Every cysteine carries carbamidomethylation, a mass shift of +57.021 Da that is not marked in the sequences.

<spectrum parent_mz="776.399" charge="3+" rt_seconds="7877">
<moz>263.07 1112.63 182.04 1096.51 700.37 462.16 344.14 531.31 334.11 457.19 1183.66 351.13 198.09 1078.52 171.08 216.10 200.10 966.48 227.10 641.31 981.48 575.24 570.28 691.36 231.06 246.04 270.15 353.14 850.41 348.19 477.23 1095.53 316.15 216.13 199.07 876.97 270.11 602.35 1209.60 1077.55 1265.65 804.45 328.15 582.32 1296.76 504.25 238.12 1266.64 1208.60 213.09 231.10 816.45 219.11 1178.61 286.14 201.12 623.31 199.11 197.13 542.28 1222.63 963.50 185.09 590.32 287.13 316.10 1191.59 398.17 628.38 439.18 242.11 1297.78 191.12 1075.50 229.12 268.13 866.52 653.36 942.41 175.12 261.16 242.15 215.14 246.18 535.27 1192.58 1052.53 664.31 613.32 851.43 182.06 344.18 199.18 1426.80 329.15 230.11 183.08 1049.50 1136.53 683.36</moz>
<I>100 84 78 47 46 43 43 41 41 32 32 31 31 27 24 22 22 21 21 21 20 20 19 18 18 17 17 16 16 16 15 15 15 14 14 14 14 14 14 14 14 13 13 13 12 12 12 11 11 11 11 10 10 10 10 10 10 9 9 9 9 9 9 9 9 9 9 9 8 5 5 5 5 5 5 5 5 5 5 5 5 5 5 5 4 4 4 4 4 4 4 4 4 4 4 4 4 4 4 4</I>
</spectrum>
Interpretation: DM[+15.9949]AQLPETEIAPAKDVAPSTVK
Confidence: almost certain, 99%
PTMs: oxidation on M2
Molecular formula: C100H167N25O36S
Theoretical neutral mass: 2326.1726 Da
Matched intensity: 37%
Bonds covered: 11 of 21
Species: Homo sapiens
Observed mass: 2326.175 Da
Residues the ladder does not order: D1-M2, P6-E9, P12-K14, D15-V16, P18-T20, V21-K22
Labelled peaks: 199.07 = b2-CH4SO, 246.18 = y2, 263.07 = b2, 270.11 = b3-CH4SO, 286.14 = DVA internal, 316.10 = b3-H2O, 328.15 = PET internal, 334.11 = b3, 344.18 = TEI internal, 398.17 = b4-CH4SO, 457.19 = PETE internal, 462.16 = b4, 531.31 = y5, 570.28 = PETEI internal, 575.24 = b5, 582.32 = PAKDVA internal, 602.35 = y6, 641.31 = PETEIA internal, 816.45 = y8, 876.97 = y17^2+, 1112.63 = y11, 1183.66 = y12, 1296.76 = y13

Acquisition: This one is from Homo sapiens. Protease for the digest: trypsin. Peptides were fragmented with HCD.